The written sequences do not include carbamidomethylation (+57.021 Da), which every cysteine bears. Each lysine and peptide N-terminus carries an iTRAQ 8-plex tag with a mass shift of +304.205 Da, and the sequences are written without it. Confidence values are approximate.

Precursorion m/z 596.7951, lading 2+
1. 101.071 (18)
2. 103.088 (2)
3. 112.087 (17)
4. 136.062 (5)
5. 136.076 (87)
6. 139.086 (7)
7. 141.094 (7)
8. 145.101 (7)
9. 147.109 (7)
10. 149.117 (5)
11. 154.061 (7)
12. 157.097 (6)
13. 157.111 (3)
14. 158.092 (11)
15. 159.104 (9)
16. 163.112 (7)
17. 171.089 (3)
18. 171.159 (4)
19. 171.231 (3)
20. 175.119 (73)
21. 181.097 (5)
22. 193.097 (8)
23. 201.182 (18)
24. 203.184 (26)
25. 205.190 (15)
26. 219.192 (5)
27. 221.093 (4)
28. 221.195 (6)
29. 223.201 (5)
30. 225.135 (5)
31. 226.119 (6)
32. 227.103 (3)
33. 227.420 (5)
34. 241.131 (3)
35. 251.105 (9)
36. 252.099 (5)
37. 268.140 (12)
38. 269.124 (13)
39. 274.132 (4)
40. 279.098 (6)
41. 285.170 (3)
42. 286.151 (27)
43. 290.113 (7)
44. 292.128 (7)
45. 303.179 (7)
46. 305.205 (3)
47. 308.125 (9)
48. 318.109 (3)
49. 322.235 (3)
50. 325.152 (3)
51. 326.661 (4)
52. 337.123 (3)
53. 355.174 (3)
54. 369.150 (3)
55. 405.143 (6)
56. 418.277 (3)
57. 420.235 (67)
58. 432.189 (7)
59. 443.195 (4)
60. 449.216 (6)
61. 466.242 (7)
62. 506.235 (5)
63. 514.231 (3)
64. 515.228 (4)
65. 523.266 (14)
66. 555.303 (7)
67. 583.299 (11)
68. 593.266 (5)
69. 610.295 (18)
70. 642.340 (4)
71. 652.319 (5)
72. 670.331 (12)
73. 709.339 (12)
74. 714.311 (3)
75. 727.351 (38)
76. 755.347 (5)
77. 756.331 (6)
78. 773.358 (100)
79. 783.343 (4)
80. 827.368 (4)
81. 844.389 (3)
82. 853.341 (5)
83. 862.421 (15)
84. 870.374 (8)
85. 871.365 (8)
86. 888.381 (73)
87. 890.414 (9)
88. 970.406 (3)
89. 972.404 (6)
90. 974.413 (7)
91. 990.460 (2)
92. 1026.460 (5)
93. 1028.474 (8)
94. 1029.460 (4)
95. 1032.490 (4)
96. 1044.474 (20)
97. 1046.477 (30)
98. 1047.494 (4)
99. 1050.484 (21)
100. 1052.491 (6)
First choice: DYSGYQR (99%)
Elemental formula: C45[13C]7H77N14[15N]O17; Monoisotopic mass: 1191.5827 Da; Bonds covered: 6 of 6; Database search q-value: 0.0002; Neutral mass: 1191.576 Da
Interpreted peaks: 175.119: y1; 303.179: y2; 466.242: y3; 523.266: y4; 610.295: y5; 773.358: y6; 420.235: b1; 583.299: b2; 670.331: b3; 727.351: b4; 890.414: b5; 158.092: y1-NH3; 285.170: y2-H2O; 286.151: y2-NH3; 449.216: y3-NH3; 506.235: y4-NH3; 593.266: y5-NH3; 755.347: y6-H2O; 756.331: y6-NH3; 652.319: b3-H2O; 709.339: b4-H2O; 555.303: a2; 642.340: a3; 862.421: a5; 193.097: int(GY-CO); 221.093: int(GY); 251.105: int(YS); 290.113: int(YSG-H2O); 292.128: int(YQ); 308.125: int(YSG); 101.071: Q immonium; 112.087: R-NH3 immonium; 136.076: Y immonium

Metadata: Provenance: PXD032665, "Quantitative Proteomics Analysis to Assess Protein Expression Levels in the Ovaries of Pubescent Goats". Sampled organism(s): Capra hircus. For digestion, trypsin was used. The instrument used was Q Exactive HF.